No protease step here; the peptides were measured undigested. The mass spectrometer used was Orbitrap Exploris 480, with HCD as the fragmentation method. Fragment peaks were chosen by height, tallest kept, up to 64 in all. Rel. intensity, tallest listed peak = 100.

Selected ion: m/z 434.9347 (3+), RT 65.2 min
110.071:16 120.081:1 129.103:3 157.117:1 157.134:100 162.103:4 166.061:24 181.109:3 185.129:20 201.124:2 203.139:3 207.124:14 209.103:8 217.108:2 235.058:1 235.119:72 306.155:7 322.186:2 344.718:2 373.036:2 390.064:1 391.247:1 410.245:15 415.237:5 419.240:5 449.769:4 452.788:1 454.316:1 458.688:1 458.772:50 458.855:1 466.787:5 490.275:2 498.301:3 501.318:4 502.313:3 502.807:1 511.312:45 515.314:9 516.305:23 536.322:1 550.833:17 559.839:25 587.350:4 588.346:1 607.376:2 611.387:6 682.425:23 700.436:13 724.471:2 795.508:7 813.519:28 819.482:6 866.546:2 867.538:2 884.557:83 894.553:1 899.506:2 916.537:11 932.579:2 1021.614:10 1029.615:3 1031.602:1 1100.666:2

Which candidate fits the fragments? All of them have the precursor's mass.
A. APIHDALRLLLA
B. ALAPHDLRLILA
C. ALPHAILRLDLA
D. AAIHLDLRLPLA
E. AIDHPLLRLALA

The answer is C. Per candidate, the matched b and y ions number 8 for A, 8 for B, 14 for C, 5 for D and 10 for E.

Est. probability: 0.99
Peaks accounted for: 110.071: immonium H, 157.134: a(2), 181.109: internal HA-CO, 185.129: b(2), 203.139: y(2), 207.124: internal PH-CO, 209.103: internal HA, 235.119: internal PH, 306.155: internal PHA, 322.186: internal HAI, 391.247: a(4), 419.240: b(4), 454.316: internal AILR, 490.275: b(5), 498.301: internal LRLD, 511.312: y(9)^2, 550.833: b(10)^2, 559.839: y(10)^2, 587.350: y(5), 607.376: b(11)^2, 682.425: y(6)-H2O, 700.436: y(6), 795.508: y(7)-H2O, 813.519: y(7), 866.546: y(8)-H2O, 867.538: y(8)-NH3, 884.557: y(8), 1021.614: y(9), 1100.666: b(10)